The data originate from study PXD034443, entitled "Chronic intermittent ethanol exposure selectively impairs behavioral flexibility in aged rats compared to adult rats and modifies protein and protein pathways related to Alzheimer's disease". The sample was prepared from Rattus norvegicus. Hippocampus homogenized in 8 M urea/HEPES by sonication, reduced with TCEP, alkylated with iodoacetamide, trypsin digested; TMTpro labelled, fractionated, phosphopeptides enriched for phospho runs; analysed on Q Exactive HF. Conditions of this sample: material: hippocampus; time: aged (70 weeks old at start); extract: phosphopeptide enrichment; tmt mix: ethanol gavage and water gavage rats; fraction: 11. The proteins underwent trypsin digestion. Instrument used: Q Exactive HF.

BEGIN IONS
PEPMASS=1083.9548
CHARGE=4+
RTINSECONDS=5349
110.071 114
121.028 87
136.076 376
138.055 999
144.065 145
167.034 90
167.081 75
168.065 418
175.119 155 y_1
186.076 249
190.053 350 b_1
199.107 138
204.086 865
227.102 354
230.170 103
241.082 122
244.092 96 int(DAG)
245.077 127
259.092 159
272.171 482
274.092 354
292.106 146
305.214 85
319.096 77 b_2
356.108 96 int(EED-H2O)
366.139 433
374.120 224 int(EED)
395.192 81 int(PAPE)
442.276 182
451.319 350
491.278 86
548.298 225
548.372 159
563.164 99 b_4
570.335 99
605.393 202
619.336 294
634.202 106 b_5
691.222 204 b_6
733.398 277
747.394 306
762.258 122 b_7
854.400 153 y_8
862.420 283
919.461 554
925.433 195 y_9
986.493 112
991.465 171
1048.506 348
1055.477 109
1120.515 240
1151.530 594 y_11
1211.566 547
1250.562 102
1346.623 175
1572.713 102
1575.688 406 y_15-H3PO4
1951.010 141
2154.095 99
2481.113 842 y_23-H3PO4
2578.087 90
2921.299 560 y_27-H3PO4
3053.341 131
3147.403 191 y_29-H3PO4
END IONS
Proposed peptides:
1) [Acetyl]-M[Oxidation]EEDAGAASPAPEPEVDPAREPEPEPES[Phospho]EPEAGTSEAFSR: high
Modifications: acetylation on the N-terminus, oxidation on M1 and phosphorylation on S28
Molecular formula: C177H267N46O77PS
Theoretical neutral mass: 4331.7849 Da
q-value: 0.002
Neutral mass: 4331.790 Da